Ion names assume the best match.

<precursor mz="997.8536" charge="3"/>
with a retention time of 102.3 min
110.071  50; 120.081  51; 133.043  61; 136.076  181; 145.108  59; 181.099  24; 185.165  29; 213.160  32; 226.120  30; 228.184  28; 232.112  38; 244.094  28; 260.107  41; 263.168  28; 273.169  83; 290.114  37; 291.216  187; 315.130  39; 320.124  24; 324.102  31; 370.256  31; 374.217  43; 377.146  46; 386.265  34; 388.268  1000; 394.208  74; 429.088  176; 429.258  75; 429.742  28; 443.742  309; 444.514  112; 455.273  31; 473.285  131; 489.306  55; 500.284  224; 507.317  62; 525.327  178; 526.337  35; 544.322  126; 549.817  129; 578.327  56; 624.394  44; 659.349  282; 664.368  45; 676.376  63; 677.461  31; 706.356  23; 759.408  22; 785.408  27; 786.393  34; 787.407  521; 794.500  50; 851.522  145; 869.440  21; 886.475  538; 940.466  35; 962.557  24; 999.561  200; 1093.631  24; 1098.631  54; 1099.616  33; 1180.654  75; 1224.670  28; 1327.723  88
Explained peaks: 291.216 -> y1; 388.268 -> y2; 525.327 -> y3; 263.168 -> y3^2; 624.394 -> y4; 794.500 -> y6; 851.522 -> y7; 1093.631 -> y9; 1180.654 -> y10; 1327.723 -> y11; 664.368 -> y11^2; 273.169 -> b1; 374.217 -> b2; 473.285 -> b3; 544.322 -> b4; 659.349 -> b5; 787.407 -> b6; 886.475 -> b7; 999.561 -> b8; 1098.631 -> b9; 370.256 -> y2-H2O; 507.317 -> y3-H2O; 962.557 -> y8-NH3; 785.408 -> y13-NH3^2; 455.273 -> b3-H2O; 1224.670 -> b11-H2O; 759.408 -> a6; 185.165 -> internal-VL-CO; 213.160 -> internal-VL; 232.112 -> internal-C[+57.0215]V-CO; 244.094 -> internal-DQ; 260.107 -> internal-C[+57.0215]V; 315.130 -> internal-ADQ; 324.102 -> internal-YC[+57.0215]; 110.071 -> imm. H; 120.081 -> imm. F; 133.043 -> imm. C(cam); 136.076 -> imm. Y
Candidates, best first: {"[+144.1021]-QTVADQVLVGSYC[+57.0215]VFSNQGGLVHPK[+144.1021]": "near certain"}
Mods: an iTRAQ 4-plex tag on the N-terminus, carbamidomethylation on C13 and an iTRAQ 4-plex tag on K25
Error: -4.6 ppm
Cleavages seen: 18 of 24
Protein's organism: Homo sapiens
Measured neutral mass: 2990.539 Da
Residues the ladder does not order: G10-V14, N17-Q18, G20-L21

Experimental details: The sample derives from Homo sapiens. Quantitative proteomics comparing a metastatic clone of the colorectal cancer cell line HCT116 with its non-metastatic parent clone. Samples were iTRAQ 4-plex labelled (metastatic: 116/117. Conditions of this sample: strain: HCT116; material: cells; health: colorectal cancer; itraq mix: metastatic clone (116, 117) vs non-metastatic parent clone (114, 115). Protein digestion was performed with trypsin. Run on LTQ Orbitrap Velos.